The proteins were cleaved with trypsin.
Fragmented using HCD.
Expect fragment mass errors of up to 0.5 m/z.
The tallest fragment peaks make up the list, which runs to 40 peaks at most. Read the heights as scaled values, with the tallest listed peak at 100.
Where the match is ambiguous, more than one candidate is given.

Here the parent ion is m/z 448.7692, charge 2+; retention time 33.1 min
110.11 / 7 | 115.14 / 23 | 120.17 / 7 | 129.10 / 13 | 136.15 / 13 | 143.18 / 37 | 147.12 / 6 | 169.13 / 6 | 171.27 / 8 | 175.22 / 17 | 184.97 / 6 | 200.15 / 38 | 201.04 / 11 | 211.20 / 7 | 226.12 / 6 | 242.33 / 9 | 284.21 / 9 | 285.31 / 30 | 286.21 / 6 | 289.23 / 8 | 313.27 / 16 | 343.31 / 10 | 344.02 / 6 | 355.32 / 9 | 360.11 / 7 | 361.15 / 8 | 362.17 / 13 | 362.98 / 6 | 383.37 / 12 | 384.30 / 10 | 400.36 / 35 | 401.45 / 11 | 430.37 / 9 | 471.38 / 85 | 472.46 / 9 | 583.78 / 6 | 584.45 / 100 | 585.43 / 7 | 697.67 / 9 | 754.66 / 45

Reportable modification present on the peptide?
No, none to report.

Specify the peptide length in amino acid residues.
Residue count: 9.

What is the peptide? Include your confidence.
AAGLIAPQR (high)

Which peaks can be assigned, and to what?
115.14 -> a2+, 143.18 -> b2+, 175.22 -> y1+, 200.15 -> b3+, 285.31 -> y2-H2O+ or a4+, 313.27 -> b4+, 383.37 -> y3-NH3+, 400.36 -> y3+, 401.45 -> y3+ isotope, 471.38 -> y4+, 472.46 -> y4+ isotope, 584.45 -> y5+, 585.43 -> y5+ isotope, 697.67 -> y6+, 754.66 -> y7+

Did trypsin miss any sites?
The peptide contains none.